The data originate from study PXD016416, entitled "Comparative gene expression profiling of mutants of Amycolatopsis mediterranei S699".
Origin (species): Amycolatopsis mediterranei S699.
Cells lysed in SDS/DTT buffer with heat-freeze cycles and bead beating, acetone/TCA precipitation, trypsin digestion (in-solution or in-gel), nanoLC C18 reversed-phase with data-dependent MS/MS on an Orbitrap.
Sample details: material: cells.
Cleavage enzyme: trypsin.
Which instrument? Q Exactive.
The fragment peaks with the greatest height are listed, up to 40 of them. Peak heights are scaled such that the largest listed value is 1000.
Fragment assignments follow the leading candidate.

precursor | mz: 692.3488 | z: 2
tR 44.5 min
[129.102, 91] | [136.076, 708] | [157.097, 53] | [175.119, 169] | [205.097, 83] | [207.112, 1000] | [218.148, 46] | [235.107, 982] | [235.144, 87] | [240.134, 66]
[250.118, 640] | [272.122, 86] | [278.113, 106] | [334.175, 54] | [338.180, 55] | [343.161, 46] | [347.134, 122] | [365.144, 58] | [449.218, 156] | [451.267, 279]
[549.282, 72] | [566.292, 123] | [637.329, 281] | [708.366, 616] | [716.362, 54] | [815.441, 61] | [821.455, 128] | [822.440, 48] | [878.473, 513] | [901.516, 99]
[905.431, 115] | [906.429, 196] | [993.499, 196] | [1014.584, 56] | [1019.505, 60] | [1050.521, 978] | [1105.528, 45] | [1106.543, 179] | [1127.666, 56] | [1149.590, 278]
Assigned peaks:
175.119	y1
338.180	y2
451.267	y3
566.292	y4
637.329	y5
708.366	y6
821.455	y7
878.473	y8
993.499	y9
1050.521	y10
1149.590	y11
235.107	b2
334.175	b3
207.112	a2
129.102	int(VG-CO)
157.097	int(VG)
272.122	int(VGD)
343.161	int(GDGL)
136.076	immonium Y
Peptide matches:
  AYVGDGLAADLYR [0.99]
Modifications: none; Calculated monoisotopic mass: 1382.6830 Da; Bonds covered: 11 of 12; Precursor neutral mass: 1382.683 Da; Order not fixed by the main ion series: A1-Y2